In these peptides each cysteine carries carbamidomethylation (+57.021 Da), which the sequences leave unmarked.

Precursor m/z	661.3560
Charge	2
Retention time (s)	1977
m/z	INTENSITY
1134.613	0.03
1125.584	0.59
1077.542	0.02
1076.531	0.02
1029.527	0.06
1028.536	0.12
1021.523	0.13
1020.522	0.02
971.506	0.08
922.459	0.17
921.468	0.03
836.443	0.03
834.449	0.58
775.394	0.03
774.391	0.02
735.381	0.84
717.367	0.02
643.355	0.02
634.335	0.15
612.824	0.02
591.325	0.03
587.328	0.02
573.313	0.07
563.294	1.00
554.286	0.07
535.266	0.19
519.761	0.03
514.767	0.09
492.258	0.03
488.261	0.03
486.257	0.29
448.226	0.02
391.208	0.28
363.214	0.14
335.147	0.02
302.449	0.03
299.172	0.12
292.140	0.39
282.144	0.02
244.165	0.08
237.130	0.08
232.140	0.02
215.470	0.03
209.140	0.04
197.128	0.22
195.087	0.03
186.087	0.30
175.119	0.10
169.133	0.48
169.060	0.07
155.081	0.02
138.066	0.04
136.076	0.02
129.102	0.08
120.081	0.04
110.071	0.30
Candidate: PVPGHVTVSICR (99%)
Modified residues: only the fixed ones
Formula: C57H96N18O16S
Theoretical neutral mass: 1320.6972 Da
Error: +0.2 ppm
Intensity explained: 77%
Bond coverage: 10 of 11
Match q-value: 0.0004
Taxon: Homo sapiens
Precursor neutral mass: 1320.697 Da
Assignments: 175.119 y1; 335.147 y2; 535.266 y4; 634.335 y5; 735.381 y6; 834.449 y7; 971.506 y8; 486.257 y8++; 1028.536 y9; 514.767 y9++; 1125.584 y10; 563.294 y10++; 612.824 y11++; 197.128 b2; 488.261 b5; 587.328 b6; 717.367 y6-H2O; 554.286 y10-H2O++; 169.133 a2; 155.081 PG internal; 195.087 GH internal; 292.140 PGH internal; 391.208 VPGH internal; 492.258 PGHVT internal; 591.325 PGHVTV internal; 110.071 immonium H

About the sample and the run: Organism of origin: Homo sapiens. The protease used was trypsin. The instrument was Q Exactive HF.